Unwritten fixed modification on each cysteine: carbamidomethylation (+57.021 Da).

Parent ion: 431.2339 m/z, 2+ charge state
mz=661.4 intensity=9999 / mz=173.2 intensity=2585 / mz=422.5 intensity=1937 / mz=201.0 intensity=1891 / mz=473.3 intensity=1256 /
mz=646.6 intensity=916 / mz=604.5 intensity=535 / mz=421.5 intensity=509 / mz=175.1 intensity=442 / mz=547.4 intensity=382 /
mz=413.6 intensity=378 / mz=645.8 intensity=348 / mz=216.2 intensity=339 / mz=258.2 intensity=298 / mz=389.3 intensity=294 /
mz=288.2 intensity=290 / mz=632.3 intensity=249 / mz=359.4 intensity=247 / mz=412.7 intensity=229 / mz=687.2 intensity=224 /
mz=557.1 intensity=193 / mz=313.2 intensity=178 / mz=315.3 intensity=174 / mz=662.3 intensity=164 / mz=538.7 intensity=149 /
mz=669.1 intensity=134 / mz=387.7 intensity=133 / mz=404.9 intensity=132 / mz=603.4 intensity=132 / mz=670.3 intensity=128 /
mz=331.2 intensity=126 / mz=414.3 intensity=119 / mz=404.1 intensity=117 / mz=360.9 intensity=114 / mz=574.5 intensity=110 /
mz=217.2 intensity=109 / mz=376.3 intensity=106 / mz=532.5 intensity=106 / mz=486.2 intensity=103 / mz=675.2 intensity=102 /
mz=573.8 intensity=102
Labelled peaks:
y1	175.1
y2	288.2
y3	359.4
y4	473.3
y5	604.5
y6	661.4
b2	201.0
b3	258.2
b4	389.3
b7	687.2
a2	173.2
parent-H2O(2+)	422.5
y6 iso1	662.3
Interpretation: SLGMNAIR
Est. probability: 0.99
Matched intensity: 77% | Backbone bonds with an ion: 6 of 7 | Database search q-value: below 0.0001 | Order not shown by the fragments: S1-L2

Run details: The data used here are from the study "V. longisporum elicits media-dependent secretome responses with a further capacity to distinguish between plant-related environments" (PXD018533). Sampled organism(s): Verticillium longisporum. The sample: strain: Vl43; material: culture supernatant (exoproteome); medium: simulated xylem medium; time: 4 days in test medium after 4 days pre-culture. Peptides were generated by digestion with trypsin. Instrument: LTQ Orbitrap Velos; fragmentation: CID. Low-resolution MS/MS; allow 0.5 m/z on fragment masses.